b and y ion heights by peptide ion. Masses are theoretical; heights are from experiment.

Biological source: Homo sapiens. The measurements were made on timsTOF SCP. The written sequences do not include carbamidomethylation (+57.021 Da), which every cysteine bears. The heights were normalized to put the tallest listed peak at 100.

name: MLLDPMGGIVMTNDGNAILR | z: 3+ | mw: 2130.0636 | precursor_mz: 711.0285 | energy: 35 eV
mass=401.287, height=34 <y(3)+>
mass=570.296, height=20 <b(5)+>
mass=643.389, height=41 <y(6)+>
mass=701.336, height=38 <b(6)+>
mass=758.416, height=66 <y(7)+>
mass=815.379, height=100 <b(8)+>
mass=829.921, height=100 <y(16)++>
mass=872.458, height=56 <y(8)+>
mass=928.463, height=79 <b(9)+>
mass=973.506, height=78 <y(9)+>
mass=1104.547, height=51 <y(10)+>

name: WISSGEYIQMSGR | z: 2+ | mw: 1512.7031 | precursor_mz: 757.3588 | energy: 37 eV
mass=300.171, height=36 <b(2)+>
mass=387.203, height=77 <b(3)+>
mass=450.213, height=100 <y(4)+>
mass=474.235, height=44 <b(4)+>
mass=578.271, height=91 <y(5)+>
mass=660.299, height=42 <b(6)+>
mass=691.356, height=32 <y(6)+>
mass=823.362, height=40 <b(7)+>
mass=854.419, height=40 <y(7)+>
mass=1040.483, height=32 <y(9)+>
mass=1127.515, height=38 <y(10)+>
mass=1214.547, height=44 <y(11)+>

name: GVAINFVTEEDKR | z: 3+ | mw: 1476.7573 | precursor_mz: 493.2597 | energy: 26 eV
mass=228.134, height=28 <b(3)+>
mass=303.214, height=51 <y(2)+>
mass=438.725, height=39 <y(7)++>
mass=512.259, height=76 <y(8)++>
mass=547.283, height=100 <y(4)+>
mass=569.280, height=45 <y(9)++>
mass=625.822, height=90 <y(10)++>
mass=661.341, height=54 <y(11)++>
mass=676.326, height=51 <y(5)+>
mass=777.374, height=37 <y(6)+>
mass=876.442, height=14 <y(7)+>
mass=1023.511, height=52 <y(8)+>
mass=1137.553, height=55 <y(9)+>

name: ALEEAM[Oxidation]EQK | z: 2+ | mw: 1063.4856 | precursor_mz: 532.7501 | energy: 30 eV
mass=314.171, height=21 <b(3)+>
mass=404.214, height=35 <y(3)+>
mass=443.214, height=19 <b(4)+>
mass=514.251, height=34 <b(5)+>
mass=551.249, height=42 <y(4)+>
mass=622.286, height=49 <y(5)+>
mass=751.329, height=55 <y(6)+>
mass=880.372, height=100 <y(7)+>
mass=993.456, height=19 <y(8)+>

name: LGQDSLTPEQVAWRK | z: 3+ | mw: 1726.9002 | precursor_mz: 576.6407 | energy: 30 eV
mass=299.171, height=52 <b(3)+>
mass=303.214, height=60 <y(2)+>
mass=414.198, height=50 <b(4)+>
mass=489.293, height=62 <y(3)+>
mass=507.280, height=57 <y(8)++>
mass=557.804, height=53 <y(9)++>
mass=560.330, height=100 <y(4)+>
mass=614.314, height=38 <b(6)+>
mass=614.346, height=57 <y(10)++>
mass=657.862, height=88 <y(11)++>
mass=659.399, height=18 <y(5)+>
mass=715.362, height=58 <b(7)+>
mass=715.375, height=63 <y(12)++>
mass=779.405, height=57 <y(13)++>
mass=787.457, height=54 <y(6)+>
mass=807.915, height=20 <y(14)++>
mass=916.500, height=56 <y(7)+>
mass=1013.553, height=95 <y(8)+>
mass=1114.600, height=5 <y(9)+>

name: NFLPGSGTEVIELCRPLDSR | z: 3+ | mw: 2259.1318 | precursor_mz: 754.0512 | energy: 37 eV
mass=262.119, height=100 <b(2)+>
mass=375.203, height=47 <b(3)+>
mass=573.290, height=39 <y(9)++>
mass=822.922, height=30 <y(14)++>
mass=837.419, height=33 <b(15)++>
mass=943.475, height=48 <y(17)++>
mass=1000.001, height=44 <b(18)++>
mass=1000.018, height=60 <y(18)++>
mass=1002.489, height=34 <b(10)+>

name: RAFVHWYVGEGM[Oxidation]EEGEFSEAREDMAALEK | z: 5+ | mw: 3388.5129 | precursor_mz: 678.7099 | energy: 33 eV
mass=399.214, height=100 <b(6)++>
mass=460.277, height=55 <y(4)+>
mass=474.282, height=39 <b(4)+>
mass=480.746, height=20 <b(7)++>
mass=530.280, height=57 <b(8)++>
mass=558.791, height=72 <b(9)++>
mass=611.341, height=50 <b(5)+>
mass=623.312, height=83 <b(10)++>
mass=651.823, height=91 <b(11)++>
mass=675.322, height=78 <y(12)++>
mass=725.340, height=57 <b(12)++>
mass=748.856, height=53 <y(13)++>
mass=789.862, height=77 <b(13)++>
mass=797.421, height=41 <b(6)+>
mass=813.377, height=91 <y(14)++>
mass=841.888, height=57 <y(15)++>
mass=906.409, height=81 <y(16)++>
mass=1059.552, height=58 <b(8)+>